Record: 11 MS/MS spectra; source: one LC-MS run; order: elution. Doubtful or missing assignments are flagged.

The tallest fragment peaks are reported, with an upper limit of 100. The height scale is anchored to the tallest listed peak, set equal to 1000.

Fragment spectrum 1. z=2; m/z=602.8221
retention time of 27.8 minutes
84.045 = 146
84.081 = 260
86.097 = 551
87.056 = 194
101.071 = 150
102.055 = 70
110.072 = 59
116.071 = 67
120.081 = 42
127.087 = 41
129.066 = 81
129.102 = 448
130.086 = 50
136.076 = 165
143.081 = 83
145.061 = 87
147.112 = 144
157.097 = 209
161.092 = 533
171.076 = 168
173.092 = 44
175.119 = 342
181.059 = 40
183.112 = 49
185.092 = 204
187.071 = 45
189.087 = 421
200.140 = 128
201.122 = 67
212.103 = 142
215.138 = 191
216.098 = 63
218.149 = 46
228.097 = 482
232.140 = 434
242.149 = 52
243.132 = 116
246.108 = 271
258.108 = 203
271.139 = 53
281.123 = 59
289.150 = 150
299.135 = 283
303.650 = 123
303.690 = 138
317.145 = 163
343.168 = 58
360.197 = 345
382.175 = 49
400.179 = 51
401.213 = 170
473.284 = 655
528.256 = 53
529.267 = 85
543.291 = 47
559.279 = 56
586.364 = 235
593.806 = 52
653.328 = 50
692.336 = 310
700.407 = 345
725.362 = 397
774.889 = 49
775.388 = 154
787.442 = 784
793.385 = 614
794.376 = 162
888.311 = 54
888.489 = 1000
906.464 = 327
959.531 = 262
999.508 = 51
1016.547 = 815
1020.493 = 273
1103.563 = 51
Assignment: TSGATSNLLQGR (prob. 0.99)
Cleavages seen: 10 of 11 | From protein: Porin (WK57_31120, A0AA40UUW4) | Residues: 218-229
Peaks accounted for: 84.045 is imm. Q-NH3 | 86.097 is imm. L/I | 87.056 is imm. N | 101.071 is imm. Q | 129.066 is int GA | 145.061 is int SG | 161.092 is a2 | 171.076 is b2-H2O | 173.092 is int AT | 175.119 is y1 | 189.087 is b2 | 216.098 is int SGA | 228.097 is b3-H2O | 232.140 is y2 | 242.149 is int LQ | 246.108 is b3 | 289.150 is a4 | 299.135 is b4-H2O | 317.145 is b4 | 343.168 is y3-NH3 | 360.197 is y3 | 400.179 is b5-H2O | 473.284 is y4 | 543.291 is y11-H2O++ | 586.364 is y5 | 593.806 is parent-H2O++ | 700.407 is y6 | 787.442 is y7 | 888.489 is y8 | 959.531 is y9 | 1016.547 is y10

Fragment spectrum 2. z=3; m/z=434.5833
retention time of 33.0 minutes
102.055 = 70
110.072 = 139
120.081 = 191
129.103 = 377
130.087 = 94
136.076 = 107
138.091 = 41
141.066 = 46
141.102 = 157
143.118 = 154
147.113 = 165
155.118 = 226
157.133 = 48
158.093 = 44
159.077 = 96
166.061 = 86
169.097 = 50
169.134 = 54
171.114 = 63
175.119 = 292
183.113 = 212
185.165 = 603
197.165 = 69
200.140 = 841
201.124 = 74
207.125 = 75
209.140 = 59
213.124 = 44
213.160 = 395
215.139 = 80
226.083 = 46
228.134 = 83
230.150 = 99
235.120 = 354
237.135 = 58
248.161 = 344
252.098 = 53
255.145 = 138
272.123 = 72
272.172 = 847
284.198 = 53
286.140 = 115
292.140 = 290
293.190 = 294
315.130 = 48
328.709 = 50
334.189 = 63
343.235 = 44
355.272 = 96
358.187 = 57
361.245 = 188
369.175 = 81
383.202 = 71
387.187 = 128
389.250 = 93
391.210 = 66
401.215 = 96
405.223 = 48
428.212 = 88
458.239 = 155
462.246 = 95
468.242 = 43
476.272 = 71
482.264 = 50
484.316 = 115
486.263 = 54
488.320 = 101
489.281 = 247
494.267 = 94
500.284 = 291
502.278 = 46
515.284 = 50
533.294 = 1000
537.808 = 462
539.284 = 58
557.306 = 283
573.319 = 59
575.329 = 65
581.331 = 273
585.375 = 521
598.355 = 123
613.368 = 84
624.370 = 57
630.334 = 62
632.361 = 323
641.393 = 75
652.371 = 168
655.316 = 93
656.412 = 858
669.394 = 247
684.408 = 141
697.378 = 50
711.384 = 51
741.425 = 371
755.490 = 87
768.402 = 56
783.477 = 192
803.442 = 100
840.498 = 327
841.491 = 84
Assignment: NLPHVAIVE[Carbamidomethyl]PR (prob. 0.50) or NLPH[Carbamidomethyl]VAIVEPR (prob. 0.10)
Peaks accounted for for the first candidate: 110.072 is imm. H | 158.093 is y1-NH3 | 175.119 is y1 | 200.140 is a2 | 228.134 is b2 | 255.145 is y2-NH3 | 272.172 is y2 | 284.198 is int VAI | 334.189 is int PHV | 405.223 is int PHVA | 458.239 is y3 | 462.246 is b4 | 489.281 is y8++ | 537.808 is y9++ | 557.306 is y4 | 741.425 is y6 | 840.498 is y7

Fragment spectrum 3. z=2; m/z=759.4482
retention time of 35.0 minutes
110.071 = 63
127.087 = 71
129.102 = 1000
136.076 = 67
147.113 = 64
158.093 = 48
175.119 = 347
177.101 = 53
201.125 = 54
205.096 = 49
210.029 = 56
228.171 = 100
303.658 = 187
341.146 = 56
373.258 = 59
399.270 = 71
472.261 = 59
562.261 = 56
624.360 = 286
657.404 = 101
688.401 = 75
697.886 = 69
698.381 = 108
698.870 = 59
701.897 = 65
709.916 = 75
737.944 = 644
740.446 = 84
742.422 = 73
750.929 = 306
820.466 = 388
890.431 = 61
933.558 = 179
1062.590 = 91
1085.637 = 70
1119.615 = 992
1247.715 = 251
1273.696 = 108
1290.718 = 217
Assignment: VKK[Carbamyl]GEIYNAVVVR (prob. 0.30) or [Carbamyl]-VKKGEIYNAVVVR (prob. 0.30) or VK[Carbamyl]KGEIYNAVVVR (prob. 0.25)
Peaks accounted for for the first candidate: 136.076 is imm. Y | 158.093 is y1-NH3 | 175.119 is y1 | 228.171 is b2 | 373.258 is y3 | 399.270 is b3 | 657.404 is y6 | 709.916 is y12++ | 750.929 is parent-NH3++ | 820.466 is y7 | 933.558 is y8 | 1062.590 is y9 | 1119.615 is y10 | 1273.696 is y11-NH3 | 1290.718 is y11

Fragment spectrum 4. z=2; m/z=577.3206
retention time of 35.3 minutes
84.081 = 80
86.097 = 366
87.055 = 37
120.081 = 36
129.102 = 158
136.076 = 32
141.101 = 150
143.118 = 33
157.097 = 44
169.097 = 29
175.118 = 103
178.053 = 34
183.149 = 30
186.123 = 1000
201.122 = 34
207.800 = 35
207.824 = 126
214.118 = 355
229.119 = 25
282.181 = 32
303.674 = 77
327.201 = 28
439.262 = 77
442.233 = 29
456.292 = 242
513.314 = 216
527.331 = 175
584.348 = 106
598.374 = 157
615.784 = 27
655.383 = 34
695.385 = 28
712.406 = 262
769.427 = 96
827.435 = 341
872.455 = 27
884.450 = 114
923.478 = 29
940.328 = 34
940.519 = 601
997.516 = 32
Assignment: [Carbamidomethyl]-GVLDNAAPLAR (prob. 0.65)
Peaks accounted for: 86.097 is imm. L/I | 87.055 is a1 | 141.101 is int AP-CO | 169.097 is int AP | 175.118 is y1 | 186.123 is a2 | 201.122 is int LD-CO | 214.118 is b2 | 229.119 is int LD | 282.181 is int APL | 327.201 is b3 | 439.262 is y4-NH3 | 442.233 is b4 | 456.292 is y4 | 527.331 is y5 | 695.385 is y7-NH3 | 712.406 is y7 | 827.435 is y8 | 940.519 is y9

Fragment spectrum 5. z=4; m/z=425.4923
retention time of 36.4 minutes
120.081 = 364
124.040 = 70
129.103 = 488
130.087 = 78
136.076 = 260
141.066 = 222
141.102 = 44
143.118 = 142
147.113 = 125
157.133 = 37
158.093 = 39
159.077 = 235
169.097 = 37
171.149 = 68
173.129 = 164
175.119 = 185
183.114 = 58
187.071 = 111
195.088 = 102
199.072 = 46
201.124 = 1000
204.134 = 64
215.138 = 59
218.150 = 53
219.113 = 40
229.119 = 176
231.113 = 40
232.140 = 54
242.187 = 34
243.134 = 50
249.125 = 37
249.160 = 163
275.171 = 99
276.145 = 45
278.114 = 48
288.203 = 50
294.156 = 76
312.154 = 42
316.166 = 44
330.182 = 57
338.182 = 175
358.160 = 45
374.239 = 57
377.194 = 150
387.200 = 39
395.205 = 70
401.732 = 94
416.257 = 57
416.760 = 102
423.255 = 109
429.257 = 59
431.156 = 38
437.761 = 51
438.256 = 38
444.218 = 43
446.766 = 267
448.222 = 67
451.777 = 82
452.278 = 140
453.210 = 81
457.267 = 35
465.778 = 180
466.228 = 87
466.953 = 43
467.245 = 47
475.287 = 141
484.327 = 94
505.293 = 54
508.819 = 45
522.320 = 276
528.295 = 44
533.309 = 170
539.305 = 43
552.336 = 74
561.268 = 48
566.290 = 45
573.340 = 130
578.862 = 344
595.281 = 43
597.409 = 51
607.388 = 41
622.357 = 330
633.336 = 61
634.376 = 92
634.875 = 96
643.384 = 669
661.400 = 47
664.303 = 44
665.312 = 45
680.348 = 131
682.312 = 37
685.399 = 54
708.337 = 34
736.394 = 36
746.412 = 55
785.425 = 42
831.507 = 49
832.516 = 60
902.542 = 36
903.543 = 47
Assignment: HGVTAESLAGLKPAFAK at M+2 (prob. 0.99)
Cleavages seen: 12 of 16 | From protein: Acetyl-CoA acetyltransferase (WJ35_03230, A0A1B4LGD6) | Residues: 222-238
Peaks accounted for: 120.081 is imm. F | 129.103 is y1-H2O | 130.087 is y1-NH3 | 147.113 is y1 | 183.114 is y3++ | 195.088 is b2 | 201.124 is y2-NH3 | 218.150 is y2 | 276.145 is b3-H2O | 294.156 is b3 | 316.166 is int PAF | 377.194 is b4-H2O | 387.200 is int PAFA | 395.205 is b4 | 416.257 is y8++ | 416.760 is y8++ 13C | 448.222 is b5-H2O | 451.777 is y9++ | 452.278 is y9++ 13C | 533.309 is y5 | 595.281 is b6 | 661.400 is y6 | 664.303 is b7-H2O | 665.312 is b7-H2O 13C | 682.312 is b7 | 831.507 is y8 | 832.516 is y8 13C | 902.542 is y9 | 903.543 is y9 13C

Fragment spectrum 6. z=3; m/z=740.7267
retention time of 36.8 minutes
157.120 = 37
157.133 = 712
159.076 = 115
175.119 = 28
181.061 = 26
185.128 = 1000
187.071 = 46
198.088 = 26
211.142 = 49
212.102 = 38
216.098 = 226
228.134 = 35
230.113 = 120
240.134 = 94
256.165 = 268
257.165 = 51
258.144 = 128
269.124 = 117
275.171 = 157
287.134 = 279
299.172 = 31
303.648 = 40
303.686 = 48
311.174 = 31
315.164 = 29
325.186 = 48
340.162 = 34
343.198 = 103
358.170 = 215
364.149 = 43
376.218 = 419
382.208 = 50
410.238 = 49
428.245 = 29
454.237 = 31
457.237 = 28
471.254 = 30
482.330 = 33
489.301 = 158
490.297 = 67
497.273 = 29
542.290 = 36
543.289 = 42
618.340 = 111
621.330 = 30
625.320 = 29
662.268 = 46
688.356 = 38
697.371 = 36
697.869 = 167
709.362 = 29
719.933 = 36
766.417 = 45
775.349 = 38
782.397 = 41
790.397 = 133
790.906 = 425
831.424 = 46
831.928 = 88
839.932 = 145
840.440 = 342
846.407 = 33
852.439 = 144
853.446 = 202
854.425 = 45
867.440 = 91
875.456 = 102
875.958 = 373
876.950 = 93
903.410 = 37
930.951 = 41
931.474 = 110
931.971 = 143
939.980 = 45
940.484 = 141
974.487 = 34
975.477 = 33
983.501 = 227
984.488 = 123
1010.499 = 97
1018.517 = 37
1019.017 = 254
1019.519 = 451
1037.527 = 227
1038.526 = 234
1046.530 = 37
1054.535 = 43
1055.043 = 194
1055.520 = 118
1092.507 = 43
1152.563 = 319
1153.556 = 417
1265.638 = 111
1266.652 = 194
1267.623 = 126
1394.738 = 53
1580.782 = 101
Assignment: LAASQAVGEKLN[Deamidated]GQSFEITQK (prob. 0.98)
Cleavages seen: 15 of 20 | From protein: Large ribosomal subunit protein bL9 (rplI, A0A125BZF9) | Residues: 62-82
Peaks accounted for: 157.133 is a2 | 159.076 is int AS | 185.128 is b2 | 187.071 is int GE | 198.088 is int SQ-H2O | 212.102 is int TQ-H2O | 216.098 is int SQ | 228.134 is int AVG | 230.113 is int TQ | 256.165 is b3 | 258.144 is y2-NH3 | 269.124 is int ASQ-H2O | 275.171 is y2 | 287.134 is int ASQ | 299.172 is int QAV | 315.164 is int GEK | 325.186 is b4-H2O | 343.198 is b4 | 358.170 is int AASQ | 364.149 is int SFE | 376.218 is y3 | 454.237 is b5-NH3 | 471.254 is b5 | 489.301 is y4 | 542.290 is b6 | 618.340 is y5 | 688.356 is y12-H2O++ | 697.371 is y12++ | 790.397 is y14++ | 831.424 is y15-NH3++ | 831.928 is y15-NH3++ 13C | 839.932 is y15++ | 852.439 is y7 | 875.456 is y16++ | 974.487 is y18-NH3++ | 1018.517 is y19++ | 1019.519 is y9-H2O | 1037.527 is y9 | 1038.526 is y9 13C | 1152.563 is y10 | 1265.638 is y11

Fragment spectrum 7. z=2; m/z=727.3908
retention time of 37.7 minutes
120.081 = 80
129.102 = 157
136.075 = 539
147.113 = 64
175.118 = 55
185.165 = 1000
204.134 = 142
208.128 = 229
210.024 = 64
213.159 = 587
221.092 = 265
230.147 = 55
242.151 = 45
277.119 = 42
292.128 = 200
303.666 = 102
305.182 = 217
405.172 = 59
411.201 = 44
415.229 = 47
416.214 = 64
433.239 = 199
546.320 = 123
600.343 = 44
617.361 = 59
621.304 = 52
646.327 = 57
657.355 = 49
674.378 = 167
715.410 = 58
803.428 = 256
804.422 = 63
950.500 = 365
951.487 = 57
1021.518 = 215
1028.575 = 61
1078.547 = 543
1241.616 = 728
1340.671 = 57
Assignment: none found

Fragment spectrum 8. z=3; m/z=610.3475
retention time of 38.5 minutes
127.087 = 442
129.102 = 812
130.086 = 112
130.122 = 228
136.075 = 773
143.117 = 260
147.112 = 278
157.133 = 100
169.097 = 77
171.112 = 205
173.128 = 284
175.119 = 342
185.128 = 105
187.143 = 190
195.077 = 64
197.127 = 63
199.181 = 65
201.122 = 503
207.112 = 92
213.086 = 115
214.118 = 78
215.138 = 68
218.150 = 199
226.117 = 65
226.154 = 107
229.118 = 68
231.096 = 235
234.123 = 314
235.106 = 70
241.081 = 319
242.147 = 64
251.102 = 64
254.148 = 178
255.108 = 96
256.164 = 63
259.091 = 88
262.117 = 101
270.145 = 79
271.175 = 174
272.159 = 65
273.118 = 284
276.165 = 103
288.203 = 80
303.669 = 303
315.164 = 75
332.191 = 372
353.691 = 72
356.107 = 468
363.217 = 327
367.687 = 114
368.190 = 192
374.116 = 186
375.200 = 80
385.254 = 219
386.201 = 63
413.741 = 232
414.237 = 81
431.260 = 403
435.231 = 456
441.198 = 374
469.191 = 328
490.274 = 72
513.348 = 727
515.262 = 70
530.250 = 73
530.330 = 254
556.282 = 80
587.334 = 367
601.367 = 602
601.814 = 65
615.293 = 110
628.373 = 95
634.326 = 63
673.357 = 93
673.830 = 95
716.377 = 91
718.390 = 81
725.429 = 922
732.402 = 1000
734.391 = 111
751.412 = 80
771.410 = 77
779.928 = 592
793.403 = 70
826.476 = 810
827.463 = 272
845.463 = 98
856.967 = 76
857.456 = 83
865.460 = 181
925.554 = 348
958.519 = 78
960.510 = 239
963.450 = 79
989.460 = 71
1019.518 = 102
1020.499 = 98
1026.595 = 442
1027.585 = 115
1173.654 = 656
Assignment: VK[Carbamyl]GNTLFTVTPDKPLR (prob. 0.85)
Cleavages seen: 12 of 15
Peaks accounted for: 127.087 is b2-H2O++ | 175.119 is y1 | 254.148 is b2-NH3 | 255.108 is int GNT-H2O | 271.175 is b2 | 273.118 is int GNT | 288.203 is y2 | 363.217 is y6++ | 385.254 is y3 | 386.201 is int GNTL | 413.741 is y7++ | 513.348 is y4 | 587.334 is y10++ | 628.373 is y5 | 725.429 is y6 | 751.412 is y13++ | 771.410 is b14++ | 779.928 is y14++ | 826.476 is y7 | 856.967 is y15-NH3++ | 925.554 is y8 | 1026.595 is y9 | 1173.654 is y10

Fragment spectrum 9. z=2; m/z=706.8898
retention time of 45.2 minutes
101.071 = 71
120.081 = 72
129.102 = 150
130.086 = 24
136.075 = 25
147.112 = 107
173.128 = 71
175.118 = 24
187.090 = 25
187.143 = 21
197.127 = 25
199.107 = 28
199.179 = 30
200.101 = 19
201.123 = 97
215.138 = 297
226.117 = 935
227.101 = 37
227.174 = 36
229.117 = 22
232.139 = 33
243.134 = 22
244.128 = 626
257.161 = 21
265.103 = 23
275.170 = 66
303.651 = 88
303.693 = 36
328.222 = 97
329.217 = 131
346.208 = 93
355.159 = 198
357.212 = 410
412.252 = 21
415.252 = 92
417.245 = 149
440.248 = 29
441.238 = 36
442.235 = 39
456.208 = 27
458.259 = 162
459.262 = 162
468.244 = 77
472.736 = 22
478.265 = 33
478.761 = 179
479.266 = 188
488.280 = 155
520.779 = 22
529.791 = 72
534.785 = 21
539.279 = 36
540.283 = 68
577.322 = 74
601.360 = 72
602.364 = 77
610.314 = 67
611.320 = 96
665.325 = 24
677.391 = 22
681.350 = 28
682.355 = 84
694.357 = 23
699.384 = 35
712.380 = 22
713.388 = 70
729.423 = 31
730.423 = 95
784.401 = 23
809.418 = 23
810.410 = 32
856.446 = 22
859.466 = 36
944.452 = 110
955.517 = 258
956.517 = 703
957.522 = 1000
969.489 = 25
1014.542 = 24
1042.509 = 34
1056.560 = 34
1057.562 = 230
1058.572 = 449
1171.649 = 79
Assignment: [Carbamyl]-SLLTPEQIAAAQK (prob. 0.90)
Cleavages seen: 10 of 12
Peaks accounted for: 101.071 is imm. Q | 129.102 is y1-H2O | 130.086 is y1-NH3 | 147.112 is y1 | 226.117 is b2-H2O | 244.128 is b2 | 257.161 is y2-H2O | 275.170 is y2 | 328.222 is int LLT | 329.217 is a3 | 346.208 is y3 | 355.159 is int PEQ | 357.212 is b3 | 417.245 is y4 | 440.248 is b4-H2O | 456.208 is int TPEQ | 458.259 is b4 | 468.244 is int PEQI | 478.265 is y9++ | 488.280 is y5 | 539.279 is int PEQIA | 601.360 is y6 | 610.314 is int PEQIAA | 729.423 is y7 | 955.517 is y9 | 1056.560 is y10

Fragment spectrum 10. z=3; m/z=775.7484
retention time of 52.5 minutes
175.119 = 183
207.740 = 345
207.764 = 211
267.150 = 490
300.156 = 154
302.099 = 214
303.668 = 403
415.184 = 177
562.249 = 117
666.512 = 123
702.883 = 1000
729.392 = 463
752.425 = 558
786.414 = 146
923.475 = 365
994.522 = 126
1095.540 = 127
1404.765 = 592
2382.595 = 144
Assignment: FFDDALIVPVLTAH[Carbamidomethyl]PTEVQR (prob. 0.30) or FFDDALIVPVLTAHPTE[Carbamidomethyl]VQR (prob. 0.05)
Peaks accounted for for the first candidate: 175.119 is y1 | 267.150 is a2 | 300.156 is int DAL | 302.099 is int DDA | 415.184 is int DDAL | 702.883 is y12++ | 729.392 is y6 | 752.425 is y13++ | 923.475 is y7 | 994.522 is y8 | 1095.540 is y9 | 1404.765 is y12

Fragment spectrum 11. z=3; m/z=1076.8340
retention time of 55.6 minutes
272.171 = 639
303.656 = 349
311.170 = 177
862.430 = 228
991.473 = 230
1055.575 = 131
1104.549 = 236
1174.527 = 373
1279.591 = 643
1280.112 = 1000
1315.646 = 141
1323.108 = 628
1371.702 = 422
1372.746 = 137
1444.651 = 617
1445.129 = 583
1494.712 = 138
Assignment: GSPVNESPLGLFDYDEDGPILEEQYGIPR + a sodium ion in place of a proton (+21.982 Da) (site open) (prob. 0.40)
Peaks accounted for: 272.171 is y2 | 311.170 is int PVN | 862.430 is y7 | 991.473 is y8 | 1104.549 is y9 | 1174.527 is y20++ | 1279.591 is y22++ | 1323.108 is y23++ | 1371.702 is y12 | 1444.651 is y25++

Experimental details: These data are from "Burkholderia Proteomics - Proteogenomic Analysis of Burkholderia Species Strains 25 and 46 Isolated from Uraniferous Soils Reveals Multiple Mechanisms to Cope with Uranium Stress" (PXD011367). The sample originates from Burkholderia sp. H5.7(2011). Conditions of this sample: strain: SRS-46; genome: SAMN08567954; material: cells; treatment: uranyl nitrate; dose: 1000 µM uranium; time: 1 day; medium: 4 M medium with 0.04% yeast extract. Proteins were subjected to digestion with trypsin. Spectra were acquired on Q Exactive.